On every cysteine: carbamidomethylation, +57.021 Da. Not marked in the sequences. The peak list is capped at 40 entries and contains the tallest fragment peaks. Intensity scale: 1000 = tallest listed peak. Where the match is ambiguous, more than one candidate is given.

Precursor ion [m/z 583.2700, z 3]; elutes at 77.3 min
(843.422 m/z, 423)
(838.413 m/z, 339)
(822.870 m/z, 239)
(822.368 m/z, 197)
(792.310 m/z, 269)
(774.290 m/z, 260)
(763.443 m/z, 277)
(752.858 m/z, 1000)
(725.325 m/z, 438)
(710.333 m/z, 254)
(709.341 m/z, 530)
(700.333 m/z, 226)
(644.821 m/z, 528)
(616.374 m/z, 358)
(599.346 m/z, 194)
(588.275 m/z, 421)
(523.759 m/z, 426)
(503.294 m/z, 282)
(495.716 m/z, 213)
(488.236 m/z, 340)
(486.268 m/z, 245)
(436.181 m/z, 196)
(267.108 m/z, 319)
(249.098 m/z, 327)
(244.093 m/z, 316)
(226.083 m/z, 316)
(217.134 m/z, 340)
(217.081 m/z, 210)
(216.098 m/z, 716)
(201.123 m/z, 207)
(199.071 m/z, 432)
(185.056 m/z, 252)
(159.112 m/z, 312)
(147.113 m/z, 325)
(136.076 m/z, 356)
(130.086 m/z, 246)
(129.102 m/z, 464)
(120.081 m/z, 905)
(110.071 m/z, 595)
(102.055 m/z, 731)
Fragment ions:
- y1 +K, 147.113
- y5, 725.325
- y6 +L, 838.413
- y7^2+ +H, 488.236
- y8^2+ +A, 523.759
- y9^2+ +E, 588.275
- y10^2+ +L, 644.821
- y11^2+ +E, 709.341
- y12^2+ +S, 752.858
- b2 +NE, 244.093
- y1-H2O, 129.102
- y1-NH3, 130.086
- y11-H2O^2+, 700.333
- b2-H2O, 226.083
- a2, 216.098
- int ES-H2O, 199.071
- int ES, 217.081
- immonium E, 102.055
- immonium H, 110.071
Call: NESELEAHLCRMMK
How sure: secure
Modified residues: only the fixed ones
Formula: C70H118N22O24S3
Theoretical neutral mass: 1746.7851 Da
Error: +1.7 ppm
Intensity explained: 57%
Protein match: Cytoskeleton-associated protein 5 (CKAP5, Q14008)

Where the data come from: The sample was prepared from Homo sapiens. Recorded for this sample: method: Q Exactive, LC-MS/MS. The enzyme used for digestion was trypsin. Fragmentation mode: HCD.